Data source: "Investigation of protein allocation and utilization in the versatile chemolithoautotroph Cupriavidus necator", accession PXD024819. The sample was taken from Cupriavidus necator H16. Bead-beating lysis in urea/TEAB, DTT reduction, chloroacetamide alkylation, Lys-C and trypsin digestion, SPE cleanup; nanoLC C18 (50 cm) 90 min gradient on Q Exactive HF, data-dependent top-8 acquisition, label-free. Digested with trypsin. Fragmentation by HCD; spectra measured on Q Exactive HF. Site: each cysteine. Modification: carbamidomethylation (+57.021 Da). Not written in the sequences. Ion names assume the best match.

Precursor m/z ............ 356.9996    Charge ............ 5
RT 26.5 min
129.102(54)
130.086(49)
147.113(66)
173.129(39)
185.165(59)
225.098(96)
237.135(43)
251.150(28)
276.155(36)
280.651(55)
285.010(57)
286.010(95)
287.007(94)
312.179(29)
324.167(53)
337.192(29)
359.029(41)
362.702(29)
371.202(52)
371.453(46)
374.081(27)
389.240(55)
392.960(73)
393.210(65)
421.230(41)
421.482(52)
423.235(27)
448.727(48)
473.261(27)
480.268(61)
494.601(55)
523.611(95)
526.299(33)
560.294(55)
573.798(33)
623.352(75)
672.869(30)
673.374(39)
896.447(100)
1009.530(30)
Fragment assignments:
147.113,y1 +K
276.155,y2 +E
389.240,y3 +L
526.299,y4 +H
623.352,y5 +P
312.179,y5²⁺
362.702,y6²⁺ +T
896.447,y8 +GD
448.727,y8²⁺
1009.530,y9 +L
573.798,y10²⁺ +H
672.869,y12²⁺ +VV
494.601,y13³⁺ +H
523.611,y14³⁺ +S
129.102,y1-H2O
130.086,y1-NH3
185.165,a2
324.167,int. SHV
423.235,int. SHVV
473.261,int. HVVH
673.374,y12²⁺+i
Possible sequences:
#1 VISHVVHLGDTPHLEK - 99%
Bonds covered: 12 of 15 | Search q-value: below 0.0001 | Protein: ATP synthase gamma chain (atpG, Q0K5M6) | Protein positions: 133-148 | Protein's organism: Cupriavidus necator